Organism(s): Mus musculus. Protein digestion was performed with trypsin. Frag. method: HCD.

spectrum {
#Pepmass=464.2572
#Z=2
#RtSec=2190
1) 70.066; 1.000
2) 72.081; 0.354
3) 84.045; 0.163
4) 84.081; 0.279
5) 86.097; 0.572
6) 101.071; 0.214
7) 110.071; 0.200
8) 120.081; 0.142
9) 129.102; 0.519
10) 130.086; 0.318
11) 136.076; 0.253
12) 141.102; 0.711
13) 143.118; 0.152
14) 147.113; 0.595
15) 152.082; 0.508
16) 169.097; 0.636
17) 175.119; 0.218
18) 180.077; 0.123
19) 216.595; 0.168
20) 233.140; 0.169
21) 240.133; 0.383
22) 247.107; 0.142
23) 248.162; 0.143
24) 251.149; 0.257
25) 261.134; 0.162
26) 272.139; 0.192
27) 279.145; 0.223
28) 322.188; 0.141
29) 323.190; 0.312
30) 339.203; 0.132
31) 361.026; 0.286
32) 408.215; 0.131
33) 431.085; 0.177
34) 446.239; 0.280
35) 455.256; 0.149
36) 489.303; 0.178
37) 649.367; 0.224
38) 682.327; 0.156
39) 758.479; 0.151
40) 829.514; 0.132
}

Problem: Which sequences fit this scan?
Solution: (+42.01)-HVFGQAVK
How sure: highly likely
Other possibilities: none

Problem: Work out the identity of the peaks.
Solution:
ion	m/z
y1+	147.113
y6+	649.367
b1+	180.077
b2+	279.145
b6+	682.327
y1-H2O+	129.102
y1-NH3+	130.086
b2-H2O+	261.134
a1+	152.082
a2+	251.149
immonium V	72.081
immonium Q-NH3	84.045
immonium K-NH3	84.081
immonium Q	101.071
immonium H	110.071
immonium F	120.081

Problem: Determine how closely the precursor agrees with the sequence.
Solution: Since the calculated m/z is 464.2560, the error works out to +2.6 ppm.

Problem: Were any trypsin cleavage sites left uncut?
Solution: No, none.